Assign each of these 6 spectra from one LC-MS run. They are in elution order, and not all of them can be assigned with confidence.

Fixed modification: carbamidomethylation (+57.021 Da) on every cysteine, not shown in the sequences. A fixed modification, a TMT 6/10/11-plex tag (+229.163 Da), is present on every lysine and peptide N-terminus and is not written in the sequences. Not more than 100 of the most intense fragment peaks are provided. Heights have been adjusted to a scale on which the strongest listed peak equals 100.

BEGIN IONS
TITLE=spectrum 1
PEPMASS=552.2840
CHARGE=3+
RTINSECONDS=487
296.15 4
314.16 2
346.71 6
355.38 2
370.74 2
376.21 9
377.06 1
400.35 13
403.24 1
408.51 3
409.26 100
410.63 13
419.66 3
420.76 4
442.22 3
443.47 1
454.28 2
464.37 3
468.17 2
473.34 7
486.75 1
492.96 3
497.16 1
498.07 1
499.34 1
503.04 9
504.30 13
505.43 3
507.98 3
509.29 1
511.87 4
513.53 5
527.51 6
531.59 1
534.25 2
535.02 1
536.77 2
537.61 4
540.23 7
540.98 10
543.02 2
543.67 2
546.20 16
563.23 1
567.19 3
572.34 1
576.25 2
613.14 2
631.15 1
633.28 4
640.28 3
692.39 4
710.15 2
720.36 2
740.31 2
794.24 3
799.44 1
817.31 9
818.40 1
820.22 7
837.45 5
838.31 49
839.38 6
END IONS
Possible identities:
- TT(+79.97)PTQPSEQK [80%]
- T(+79.97)TPTQPSEQK [15%]
The fragments leave the site open.
Matched peaks (first sequence): y5++ = 409.26, b5 = 838.31, p-H2O+++ = 546.20, y2 = 504.30, y5-H2O++ = 400.35, b5-H2O++ = 410.63, y5 = 817.31, y1 = 376.21, y6++ = 473.34, b5 isotope = 839.38, b6-H3PO4 = 837.45, y3 = 633.28, y2 isotope = 505.43, b8-H2O++ = 567.19, b9++ = 640.28, b5-H3PO4 = 740.31, y1 isotope = 377.06, y5 isotope = 818.40

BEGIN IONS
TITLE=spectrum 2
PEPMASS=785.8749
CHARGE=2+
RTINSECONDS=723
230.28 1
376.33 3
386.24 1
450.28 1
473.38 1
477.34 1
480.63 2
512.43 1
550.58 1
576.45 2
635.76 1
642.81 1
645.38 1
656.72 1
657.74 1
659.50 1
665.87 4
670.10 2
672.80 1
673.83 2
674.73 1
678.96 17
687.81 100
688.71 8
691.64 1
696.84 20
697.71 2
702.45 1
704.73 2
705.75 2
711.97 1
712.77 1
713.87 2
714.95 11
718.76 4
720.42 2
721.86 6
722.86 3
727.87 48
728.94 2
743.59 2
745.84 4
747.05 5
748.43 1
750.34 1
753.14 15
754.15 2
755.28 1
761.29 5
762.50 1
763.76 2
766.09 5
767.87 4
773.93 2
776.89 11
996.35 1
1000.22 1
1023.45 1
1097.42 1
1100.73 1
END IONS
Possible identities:
- RGS(+79.97)MSS(+79.97)VTK [50%]
- RGSMS(+79.97)S(+79.97)VTK [30%]
- RGS(+79.97)MS(+79.97)SVTK [5%]
The fragments leave the site open.
Matched peaks (first sequence): p-H2O++ = 776.89, y1 = 376.33, y4-H3PO4 = 645.38

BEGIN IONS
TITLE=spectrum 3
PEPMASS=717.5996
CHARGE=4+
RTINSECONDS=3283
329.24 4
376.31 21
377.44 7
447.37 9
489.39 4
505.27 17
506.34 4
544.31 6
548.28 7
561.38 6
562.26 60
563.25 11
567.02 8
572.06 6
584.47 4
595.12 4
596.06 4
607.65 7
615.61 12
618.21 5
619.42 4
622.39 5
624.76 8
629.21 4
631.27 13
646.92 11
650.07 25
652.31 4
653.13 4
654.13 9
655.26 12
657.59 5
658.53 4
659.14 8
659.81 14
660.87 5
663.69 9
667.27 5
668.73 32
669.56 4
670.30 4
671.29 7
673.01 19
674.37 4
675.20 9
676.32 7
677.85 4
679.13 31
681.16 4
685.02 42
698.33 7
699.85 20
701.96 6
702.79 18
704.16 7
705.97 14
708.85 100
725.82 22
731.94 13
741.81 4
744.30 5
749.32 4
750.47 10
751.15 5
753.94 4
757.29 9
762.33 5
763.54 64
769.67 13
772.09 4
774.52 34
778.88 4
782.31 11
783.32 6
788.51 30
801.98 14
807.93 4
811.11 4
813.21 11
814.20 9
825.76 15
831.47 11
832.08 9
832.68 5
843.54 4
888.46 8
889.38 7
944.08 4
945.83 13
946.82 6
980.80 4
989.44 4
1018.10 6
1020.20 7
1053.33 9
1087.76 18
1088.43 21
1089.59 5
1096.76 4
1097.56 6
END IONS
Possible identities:
- REGPGSEPDS(+79.97)QVDGGLSGASLGEK [65%]
- REGPGS(+79.97)EPDSQVDGGLSGASLGEK [30%]
The fragments leave the site open.
Matched peaks (first sequence): y3 = 562.26, y1 = 376.31, y2 = 505.27, b16++ = 945.83, y3 isotope = 563.25, b6 = 813.21, y4 = 675.20, b19++ = 1053.33, y1 isotope = 377.44, y5 = 762.33, y2 isotope = 506.34

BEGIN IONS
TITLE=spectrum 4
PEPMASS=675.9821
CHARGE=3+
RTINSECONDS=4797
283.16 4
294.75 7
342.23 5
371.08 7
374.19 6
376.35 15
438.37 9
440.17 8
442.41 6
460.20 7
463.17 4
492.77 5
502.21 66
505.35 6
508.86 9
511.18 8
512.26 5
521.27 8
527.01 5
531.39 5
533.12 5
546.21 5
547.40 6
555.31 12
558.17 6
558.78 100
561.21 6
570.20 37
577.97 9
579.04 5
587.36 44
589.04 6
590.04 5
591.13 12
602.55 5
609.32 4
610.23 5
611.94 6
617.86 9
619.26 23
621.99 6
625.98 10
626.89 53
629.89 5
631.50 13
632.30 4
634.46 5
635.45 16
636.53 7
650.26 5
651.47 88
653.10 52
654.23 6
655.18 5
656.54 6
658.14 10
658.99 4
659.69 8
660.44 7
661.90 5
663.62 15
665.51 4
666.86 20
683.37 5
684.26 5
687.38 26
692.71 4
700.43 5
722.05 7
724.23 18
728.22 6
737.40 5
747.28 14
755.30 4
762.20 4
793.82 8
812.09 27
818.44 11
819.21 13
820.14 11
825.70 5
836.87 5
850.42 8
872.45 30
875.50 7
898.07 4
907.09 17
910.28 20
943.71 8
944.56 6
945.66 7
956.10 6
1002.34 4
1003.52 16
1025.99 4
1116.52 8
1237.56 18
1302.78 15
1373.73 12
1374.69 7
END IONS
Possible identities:
- LEFQQQLGEAPSDAS(+79.97)P [99%]
Chemical formula: C82[13C]4H134N20[15N]O33P
Matched peaks: b7++ = 558.78, b9++ = 651.47, b6++ = 502.21, y6 = 653.10, b8++ = 587.36, b14++ = 872.45, b10++ = 687.38, b3 = 619.26, y9 = 910.28, y7 = 724.23, b15-H3PO4++ = 907.09, b6 = 1003.52, b9 = 1302.78, b4 = 747.28, y6-H3PO4 = 555.31, b10 = 1373.73, b5++ = 438.37, b7 = 1116.52, b5 = 875.50, y4-H3PO4 = 371.08, b10 isotope = 1374.69, y6 isotope = 654.23, y2 = 283.16, y8-H3PO4 = 755.30

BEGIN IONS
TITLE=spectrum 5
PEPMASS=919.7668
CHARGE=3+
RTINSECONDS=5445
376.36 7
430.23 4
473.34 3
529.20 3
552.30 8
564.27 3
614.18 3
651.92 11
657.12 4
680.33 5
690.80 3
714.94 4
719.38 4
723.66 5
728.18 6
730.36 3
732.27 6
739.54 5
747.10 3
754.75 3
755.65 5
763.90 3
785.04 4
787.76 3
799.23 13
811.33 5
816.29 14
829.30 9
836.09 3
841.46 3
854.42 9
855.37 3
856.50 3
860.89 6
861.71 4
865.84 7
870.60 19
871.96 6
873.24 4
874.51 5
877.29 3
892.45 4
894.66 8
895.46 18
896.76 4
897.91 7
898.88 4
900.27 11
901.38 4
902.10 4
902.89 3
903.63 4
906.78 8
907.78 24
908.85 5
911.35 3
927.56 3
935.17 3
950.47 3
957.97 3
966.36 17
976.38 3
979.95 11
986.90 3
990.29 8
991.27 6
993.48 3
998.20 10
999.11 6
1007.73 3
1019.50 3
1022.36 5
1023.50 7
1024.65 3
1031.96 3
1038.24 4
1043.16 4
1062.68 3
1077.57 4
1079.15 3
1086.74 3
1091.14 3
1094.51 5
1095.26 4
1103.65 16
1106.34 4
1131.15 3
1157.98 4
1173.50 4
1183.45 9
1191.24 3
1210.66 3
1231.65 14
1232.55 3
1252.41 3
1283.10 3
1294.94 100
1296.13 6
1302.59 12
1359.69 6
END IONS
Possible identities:
- ELFIEEIQAGSQGQAGASDS(+79.97)PSAR [90%]
Chemical formula: C110[13C]4H183N31[15N]O45P
Matched peaks: b7 = 1103.65, b8 = 1231.65, b13++ = 816.29, y7 = 799.23, b9 = 1302.59, y10-H3PO4 or y19-H3PO4++ = 900.27, b9++ = 651.92, b17++ = 979.95, y10 = 998.20, y12 = 1183.45, y9-H3PO4 = 829.30, b6 = 990.29, b6 isotope = 991.27, y10 isotope = 999.11, b10 = 1359.69, y4 = 430.23, y6-H3PO4 = 614.18, b8 isotope = 1232.55

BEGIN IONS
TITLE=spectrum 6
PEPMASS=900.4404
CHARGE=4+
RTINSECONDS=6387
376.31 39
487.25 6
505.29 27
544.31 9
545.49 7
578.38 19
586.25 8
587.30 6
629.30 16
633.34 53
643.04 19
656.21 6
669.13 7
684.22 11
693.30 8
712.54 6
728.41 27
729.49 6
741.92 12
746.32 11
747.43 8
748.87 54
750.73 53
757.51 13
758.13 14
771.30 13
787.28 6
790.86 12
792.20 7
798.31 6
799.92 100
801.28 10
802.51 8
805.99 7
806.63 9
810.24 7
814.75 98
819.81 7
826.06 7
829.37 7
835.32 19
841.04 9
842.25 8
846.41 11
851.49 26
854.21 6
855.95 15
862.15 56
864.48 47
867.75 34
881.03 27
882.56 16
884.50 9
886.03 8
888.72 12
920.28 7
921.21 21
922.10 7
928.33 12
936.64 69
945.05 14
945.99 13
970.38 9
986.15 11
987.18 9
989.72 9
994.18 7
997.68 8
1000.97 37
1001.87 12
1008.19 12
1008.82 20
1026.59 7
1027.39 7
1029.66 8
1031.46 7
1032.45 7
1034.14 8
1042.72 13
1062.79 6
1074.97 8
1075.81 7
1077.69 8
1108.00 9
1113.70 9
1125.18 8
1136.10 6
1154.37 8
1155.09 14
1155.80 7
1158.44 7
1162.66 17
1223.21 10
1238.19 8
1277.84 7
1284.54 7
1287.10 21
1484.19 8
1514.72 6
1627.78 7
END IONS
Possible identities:
- SQAIVNQNAETELMLEGDDDAVS(+79.97)LLQEK [99%]
Chemical formula: C143[13C]8H251N36[15N]2O58PS
Matched peaks: y12++ = 799.92, b15++ = 936.64, y3 = 633.34, y13++ = 864.48, y1 = 376.31, b16++ = 1000.97, b5 = 728.41, y2 = 505.29, b22++ = 1287.10, y14++ = 921.21, b4 = 629.30, y11++ = 771.30, y4 = 746.32, y17++ = 1108.00, b7 = 970.38, b17++ = 1029.66, b25++ = 1484.19, y6 = 1026.59, b10 = 1284.54, b13 = 1627.78, y16-H3PO4++ = 994.18, b12 = 1514.72, y2-H2O = 487.25

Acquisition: Origin (species): Homo sapiens. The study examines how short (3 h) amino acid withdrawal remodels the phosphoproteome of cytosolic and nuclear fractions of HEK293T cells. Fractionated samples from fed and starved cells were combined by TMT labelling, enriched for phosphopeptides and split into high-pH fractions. Sample details: strain: HEK293T; material: cells; extract: phosphopeptide enrichment (Fe-NTA); fraction: 4. Digested with trypsin. Data were collected with CID fragmentation on Orbitrap Fusion Lumos. Low-resolution MS/MS; allow 0.5 m/z on fragment masses.